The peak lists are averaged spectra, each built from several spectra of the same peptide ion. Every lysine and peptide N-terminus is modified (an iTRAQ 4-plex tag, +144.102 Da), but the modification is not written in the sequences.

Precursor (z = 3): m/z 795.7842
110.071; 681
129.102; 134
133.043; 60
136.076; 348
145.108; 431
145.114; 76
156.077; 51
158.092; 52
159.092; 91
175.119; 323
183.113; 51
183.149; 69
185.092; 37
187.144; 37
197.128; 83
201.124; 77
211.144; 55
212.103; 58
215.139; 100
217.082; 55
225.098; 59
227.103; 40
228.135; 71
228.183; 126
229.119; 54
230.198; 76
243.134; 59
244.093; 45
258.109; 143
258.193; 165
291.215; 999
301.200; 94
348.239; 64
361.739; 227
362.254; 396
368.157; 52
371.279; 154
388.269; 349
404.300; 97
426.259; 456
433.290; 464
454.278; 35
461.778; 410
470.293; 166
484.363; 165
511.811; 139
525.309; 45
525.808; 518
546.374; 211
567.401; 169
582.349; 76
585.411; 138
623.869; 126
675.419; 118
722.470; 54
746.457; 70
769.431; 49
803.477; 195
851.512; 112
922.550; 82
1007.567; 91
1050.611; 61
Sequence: LLITHEAQLTNGFGAEIAAK - secure
Theoretical neutral mass: 2384.3307 Da; Explained intensity: 71%; Stretches of unproven order: T10-N11, G12-F13
Assigned peaks: 110.07: imm(H), 145.11: intact tag, 187.14: int. IT-CO, 197.13: int. IT-H2O, 215.14: int. IT, 230.20: a1, 243.13: int. EI, 258.11: int. GAE, 258.19: b1, 291.22: y1, 361.74: b5^2, 362.25: y2, 368.16: int. THE, 371.28: b2, 426.26: b6^2, 433.29: y3, 461.78: b7^2, 484.36: b3, 525.81: b8^2, 546.37: y4, 567.40: b4-H2O, 582.35: b9^2, 585.41: b4, 623.87: b10-H2O^2, 675.42: y5, 722.47: b5, 746.46: y6, 803.48: y7, 851.51: b6, 922.55: b7, 1007.57: y9, 1050.61: b8

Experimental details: The sample material stems from Plasmodium falciparum. Fragmentation by HCD.